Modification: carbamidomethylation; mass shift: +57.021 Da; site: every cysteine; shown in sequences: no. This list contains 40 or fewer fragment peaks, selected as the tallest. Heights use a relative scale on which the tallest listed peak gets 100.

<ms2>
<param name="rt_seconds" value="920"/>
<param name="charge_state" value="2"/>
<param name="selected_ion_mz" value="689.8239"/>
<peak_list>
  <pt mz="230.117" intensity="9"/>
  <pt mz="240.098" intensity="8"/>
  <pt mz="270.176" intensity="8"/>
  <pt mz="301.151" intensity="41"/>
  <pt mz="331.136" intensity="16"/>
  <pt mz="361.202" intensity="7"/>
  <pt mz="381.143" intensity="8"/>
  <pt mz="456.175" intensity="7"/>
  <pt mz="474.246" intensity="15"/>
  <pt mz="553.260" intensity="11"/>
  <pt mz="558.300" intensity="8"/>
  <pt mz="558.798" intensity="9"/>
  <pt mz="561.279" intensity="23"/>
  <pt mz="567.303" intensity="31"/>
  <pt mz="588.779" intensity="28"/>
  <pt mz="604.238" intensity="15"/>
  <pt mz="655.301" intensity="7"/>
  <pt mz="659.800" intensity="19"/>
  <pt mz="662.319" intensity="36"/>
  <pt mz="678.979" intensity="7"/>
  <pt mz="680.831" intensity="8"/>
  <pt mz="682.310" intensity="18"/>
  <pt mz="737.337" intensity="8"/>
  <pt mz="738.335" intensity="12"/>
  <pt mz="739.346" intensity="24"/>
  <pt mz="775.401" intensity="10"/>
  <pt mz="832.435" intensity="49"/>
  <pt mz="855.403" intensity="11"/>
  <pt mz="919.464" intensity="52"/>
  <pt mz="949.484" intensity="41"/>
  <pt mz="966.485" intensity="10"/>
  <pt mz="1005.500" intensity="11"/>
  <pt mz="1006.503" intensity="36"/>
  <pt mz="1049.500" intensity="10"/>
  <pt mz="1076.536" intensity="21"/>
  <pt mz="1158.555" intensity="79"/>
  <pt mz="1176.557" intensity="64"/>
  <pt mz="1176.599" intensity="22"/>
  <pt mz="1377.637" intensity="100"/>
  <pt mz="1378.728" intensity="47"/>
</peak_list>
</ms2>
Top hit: AMQESGLTWAER
Estimated probability: 0.99
Modified residues: none
Chemical formula: C58H91N17O20S
Monoisotopic mass: 1377.6347 Da
Intensity explained: 38%
Cleavages seen: 6 of 11
Protein: Serine/threonine protein kinase (Amuc_0589, B2UPE9)
Residues: 311-322
Observed mass: 1377.633 Da
Ion assignments:
561.279: y4
588.779: y10 2+
604.238: b6
662.319: y5
680.831: parent-H2O 2+
775.401: y6
832.435: y7
919.464: y8
1158.555: y10-H2O
1176.557: y10

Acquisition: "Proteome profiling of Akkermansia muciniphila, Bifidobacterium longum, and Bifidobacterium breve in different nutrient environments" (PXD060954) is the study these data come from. The sample comes from Akkermansia muciniphila ATCC BAA-835. Protease: trypsin. Data were collected on timsTOF Pro.